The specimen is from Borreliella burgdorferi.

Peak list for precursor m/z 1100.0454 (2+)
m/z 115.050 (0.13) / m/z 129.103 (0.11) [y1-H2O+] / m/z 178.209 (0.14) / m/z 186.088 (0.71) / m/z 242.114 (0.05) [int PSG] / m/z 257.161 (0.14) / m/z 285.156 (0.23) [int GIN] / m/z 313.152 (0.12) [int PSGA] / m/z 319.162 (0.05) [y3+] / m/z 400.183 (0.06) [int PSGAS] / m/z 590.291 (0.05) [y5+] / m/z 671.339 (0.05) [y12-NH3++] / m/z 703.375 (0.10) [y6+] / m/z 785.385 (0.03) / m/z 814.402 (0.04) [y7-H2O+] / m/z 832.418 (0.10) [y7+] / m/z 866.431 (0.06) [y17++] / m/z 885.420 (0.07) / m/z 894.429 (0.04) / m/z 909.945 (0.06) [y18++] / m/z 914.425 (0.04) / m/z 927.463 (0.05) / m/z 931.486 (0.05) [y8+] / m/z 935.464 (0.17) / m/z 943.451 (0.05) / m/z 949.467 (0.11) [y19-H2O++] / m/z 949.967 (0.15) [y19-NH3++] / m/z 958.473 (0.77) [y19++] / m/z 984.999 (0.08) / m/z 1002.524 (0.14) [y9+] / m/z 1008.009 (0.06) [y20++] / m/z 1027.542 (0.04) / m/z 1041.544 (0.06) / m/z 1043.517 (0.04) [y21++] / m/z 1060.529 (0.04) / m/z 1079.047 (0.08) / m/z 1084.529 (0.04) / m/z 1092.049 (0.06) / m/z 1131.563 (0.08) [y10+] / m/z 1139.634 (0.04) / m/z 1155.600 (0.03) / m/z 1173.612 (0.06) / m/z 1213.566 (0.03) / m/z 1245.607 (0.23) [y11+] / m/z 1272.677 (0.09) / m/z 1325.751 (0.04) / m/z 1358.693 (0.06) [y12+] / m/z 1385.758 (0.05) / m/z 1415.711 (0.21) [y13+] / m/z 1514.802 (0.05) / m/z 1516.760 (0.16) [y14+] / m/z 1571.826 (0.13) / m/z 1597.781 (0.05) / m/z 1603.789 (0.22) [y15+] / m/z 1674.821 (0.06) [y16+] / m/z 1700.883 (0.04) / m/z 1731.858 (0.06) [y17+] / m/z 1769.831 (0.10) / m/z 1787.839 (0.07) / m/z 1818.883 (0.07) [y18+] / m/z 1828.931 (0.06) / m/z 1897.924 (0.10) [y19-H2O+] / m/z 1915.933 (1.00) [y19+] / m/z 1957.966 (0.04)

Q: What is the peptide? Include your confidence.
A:
1) (+42.01)-AAVPSGASTGINEAVELRDGDK (prob. 99%)

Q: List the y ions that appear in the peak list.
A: y3, y5, y6, y7, y8, y9, y10, y11, y12, y13, y14, y15, y16, y17, y18, y19, y20 and y21.

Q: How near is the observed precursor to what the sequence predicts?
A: From the calculated m/z, 1100.0480, an error of -2.4 ppm follows.